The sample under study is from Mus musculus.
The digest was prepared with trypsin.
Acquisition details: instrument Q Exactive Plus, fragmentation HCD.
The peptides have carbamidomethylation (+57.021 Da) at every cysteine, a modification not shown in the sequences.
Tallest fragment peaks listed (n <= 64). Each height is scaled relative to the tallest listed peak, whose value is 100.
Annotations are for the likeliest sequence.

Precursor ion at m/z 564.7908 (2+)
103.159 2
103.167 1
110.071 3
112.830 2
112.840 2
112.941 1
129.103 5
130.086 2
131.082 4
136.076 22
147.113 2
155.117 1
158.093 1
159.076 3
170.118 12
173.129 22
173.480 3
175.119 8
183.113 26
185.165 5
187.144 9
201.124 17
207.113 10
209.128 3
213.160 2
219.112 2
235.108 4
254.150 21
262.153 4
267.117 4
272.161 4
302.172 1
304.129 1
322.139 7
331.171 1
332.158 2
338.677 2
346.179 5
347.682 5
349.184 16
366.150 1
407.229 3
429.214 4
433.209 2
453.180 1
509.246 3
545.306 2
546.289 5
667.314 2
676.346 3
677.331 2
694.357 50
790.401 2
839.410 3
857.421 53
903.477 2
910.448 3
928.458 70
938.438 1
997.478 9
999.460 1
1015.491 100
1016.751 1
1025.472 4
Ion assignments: internal SA-CO at 131.082; imm(Y) at 136.076; y(1)-NH3 at 158.093; internal SA at 159.076; a(2) at 173.129; y(1) at 175.119; b(2)-H2O at 183.113; b(2) at 201.124; internal AY-CO at 207.113; internal AY at 235.108; b(3)-H2O at 254.150; y(2) at 262.153; b(3) at 272.161; internal K(+86.04)S at 302.172; internal SAY-H2O at 304.129; internal SAY at 322.139; y(3)-H2O at 331.171; y(3)-NH3 at 332.158; y(5)-H2O++ at 338.677; internal MK(+86.04) at 346.179; y(5)++ at 347.682; y(3) at 349.184; internal AYM at 366.150; y(6)++ at 429.214; internal MK(+86.04)S at 433.209; internal SAYM at 453.180; internal YMK(+86.04) at 509.246; y(4)-H2O at 545.306; y(4)-NH3 at 546.289; y(5)-H2O at 676.346; y(5)-NH3 at 677.331; y(5) at 694.357; y(6)-H2O at 839.410; y(6) at 857.421; y(7)-H2O at 910.448; y(7) at 928.458; y(8)-H2O at 997.478; y(8) at 1015.491
Best match: ISAYMK(+86.04)SSR (strong)
PTMs: hydroxyisobutyrylation on K6 | Precursor error: +2.3 ppm | Bonds covered: 7 of 8 | Order not fixed by the main ion series: M5-K6